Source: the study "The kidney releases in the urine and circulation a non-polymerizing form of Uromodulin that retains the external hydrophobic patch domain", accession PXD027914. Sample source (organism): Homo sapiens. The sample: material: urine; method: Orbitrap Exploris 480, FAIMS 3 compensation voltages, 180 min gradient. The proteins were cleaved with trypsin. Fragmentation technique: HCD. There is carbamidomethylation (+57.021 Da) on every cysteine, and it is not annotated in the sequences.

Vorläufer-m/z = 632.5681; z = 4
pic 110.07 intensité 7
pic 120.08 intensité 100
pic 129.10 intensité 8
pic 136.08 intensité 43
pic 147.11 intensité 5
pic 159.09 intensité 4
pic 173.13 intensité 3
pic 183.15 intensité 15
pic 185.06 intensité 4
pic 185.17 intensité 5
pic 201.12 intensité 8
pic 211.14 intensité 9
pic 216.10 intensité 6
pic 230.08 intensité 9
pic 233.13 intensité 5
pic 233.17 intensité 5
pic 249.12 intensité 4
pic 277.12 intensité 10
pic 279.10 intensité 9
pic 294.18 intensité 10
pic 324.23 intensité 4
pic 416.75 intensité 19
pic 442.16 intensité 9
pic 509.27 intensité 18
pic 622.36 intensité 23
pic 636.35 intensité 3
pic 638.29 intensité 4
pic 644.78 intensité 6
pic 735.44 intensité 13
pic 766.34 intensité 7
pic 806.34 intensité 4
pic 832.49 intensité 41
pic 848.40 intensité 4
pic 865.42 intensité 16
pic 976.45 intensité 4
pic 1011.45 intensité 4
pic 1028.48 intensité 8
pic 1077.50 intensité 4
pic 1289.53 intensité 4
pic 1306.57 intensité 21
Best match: DNTAVHQVYYDIFEPLLSQFK (very strong)
Calculated mass: 2526.2431 Da; Intensity explained: 91%; Bonds covered: 12 of 20; Organism: Homo sapiens; Observed mass: 2526.243 Da
Peak assignments: immonium H (110.07), immonium F (120.08), y(1)-H2O (129.10), immonium Y (136.08), y(1) (147.11), LS-CO internal (173.13), PL-CO internal (183.15), LS internal (201.12), PL internal (211.14), NT internal (216.10), b(2) (230.08), FE-CO internal (249.12), FE internal (277.12), YD internal (279.10), y(2) (294.18), PLL internal (324.23), y(7)++ (416.75), YYD internal (442.16), y(4) (509.27), y(5) (622.36), b(6) (638.29), b(11)-H2O++ (644.78), y(6) (735.44), b(7) (766.34), y(7) (832.49), b(8) (865.42), b(9)-NH3 (1011.45), b(9) (1028.48), b(11) (1306.57)